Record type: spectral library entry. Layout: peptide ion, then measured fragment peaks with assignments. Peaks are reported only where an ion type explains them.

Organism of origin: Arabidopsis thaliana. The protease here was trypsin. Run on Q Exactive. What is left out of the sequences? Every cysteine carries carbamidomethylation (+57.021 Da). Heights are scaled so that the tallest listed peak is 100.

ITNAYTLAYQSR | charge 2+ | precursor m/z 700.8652
1001.508|100 <y8>
1186.589|92 <y10>
838.445|80 <y7>
1072.546|44 <y9>
624.316|36 <y5>
737.399|36 <y6>
553.274|18 <y4>
Certainty: almost certain, 99%

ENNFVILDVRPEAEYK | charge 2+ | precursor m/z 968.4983
1332.720|100 <y11>
1431.789|59 <y12>
1219.636|50 <y10>
991.525|47 <y8>
1106.552|29 <y9>
1626.823|24 <b14>
959.489|20 <precursor-H2O^2>
1578.867|18 <y13>
505.208|13 <b4>
358.139|12 <b3>
340.132|10 <b3-H2O>
1200.640|8 <b10>
310.172|8 <y2>
892.451|8 <y7>
1314.713|7 <y11-H2O>
477.211|7 <a4>
487.192|7 <b4-H2O>
604.277|7 <b5>
1692.896|6 <y14>
736.350|6 <y6>
846.957|6 <y14^2>
587.246|5 <b5-NH3>
1089.530|4 <y9-NH3>
1598.818|4 <a14>
1414.779|4 <y12-NH3>
789.932|3 <y13^2>
717.368|3 <b6>
700.335|3 <b6-NH3>
666.863|3 <y11^2>
576.281|3 <a5>
973.503|1 <y8-H2O>
813.418|1 <b7-NH3>
Certainty: almost certain, 99%